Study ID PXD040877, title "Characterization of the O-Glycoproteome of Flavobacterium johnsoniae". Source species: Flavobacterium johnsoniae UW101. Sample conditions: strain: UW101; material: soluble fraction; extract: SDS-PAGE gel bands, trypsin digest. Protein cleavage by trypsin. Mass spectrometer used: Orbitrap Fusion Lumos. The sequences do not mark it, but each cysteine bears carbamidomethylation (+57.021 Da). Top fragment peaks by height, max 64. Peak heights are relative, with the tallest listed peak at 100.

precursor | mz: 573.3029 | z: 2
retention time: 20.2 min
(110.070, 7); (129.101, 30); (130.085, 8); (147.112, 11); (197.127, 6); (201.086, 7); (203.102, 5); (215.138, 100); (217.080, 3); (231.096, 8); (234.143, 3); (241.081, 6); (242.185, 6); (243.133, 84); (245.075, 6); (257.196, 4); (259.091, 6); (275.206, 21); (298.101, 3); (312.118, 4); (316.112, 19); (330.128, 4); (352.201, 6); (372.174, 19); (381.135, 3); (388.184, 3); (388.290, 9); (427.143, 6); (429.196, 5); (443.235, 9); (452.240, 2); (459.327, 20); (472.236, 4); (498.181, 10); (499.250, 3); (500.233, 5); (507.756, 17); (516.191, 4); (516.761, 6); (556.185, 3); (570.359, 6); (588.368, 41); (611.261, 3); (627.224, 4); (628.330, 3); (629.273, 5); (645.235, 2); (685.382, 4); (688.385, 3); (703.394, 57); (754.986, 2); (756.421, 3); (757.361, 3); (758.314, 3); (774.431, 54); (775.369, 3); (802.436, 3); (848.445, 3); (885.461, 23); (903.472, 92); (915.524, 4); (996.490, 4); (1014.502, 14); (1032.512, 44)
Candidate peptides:
#1 IEEAN[Deamidated]EALKK - 99%
Modifications: deamidation on N5
Elemental formula: C49H84N12O19
Precursor error: -5.5 ppm
Cleavages seen: 9 of 9
Protein's organism: Flavobacterium johnsoniae
Observed mass: 1144.591 Da
Order taken from the database: none
Fragment ions: 129.101 (y1-H2O) | 130.085 (y1-NH3) | 147.112 (y1) | 201.086 (internal EA) | 215.138 (a2) | 217.080 (internal N[Deamidated]E-CO) | 231.096 (internal EE-CO) | 241.081 (internal EE-H2O) | 242.185 (internal LK) | 243.133 (b2) | 245.075 (internal N[Deamidated]E) | 257.196 (y2-H2O) | 259.091 (internal EE) | 275.206 (y2) | 298.101 (internal EAN[Deamidated]-H2O) | 312.118 (internal EEA-H2O) | 316.112 (internal EAN[Deamidated]) | 330.128 (internal EEA) | 352.201 (y6++) | 372.174 (b3) | 388.290 (y3) | 429.196 (internal N[Deamidated]EAL) | 443.235 (y8-H2O++) | 452.240 (y8++) | 459.327 (y4) | 507.756 (y9-H2O++) | 516.761 (y9++) | 570.359 (y5-H2O) | 588.368 (y5) | 685.382 (y6-H2O) | 703.394 (y6) | 756.421 (y7-H2O) | 758.314 (b7) | 774.431 (y7) | 885.461 (y8-H2O) | 903.472 (y8) | 1014.502 (y9-H2O) | 1032.512 (y9)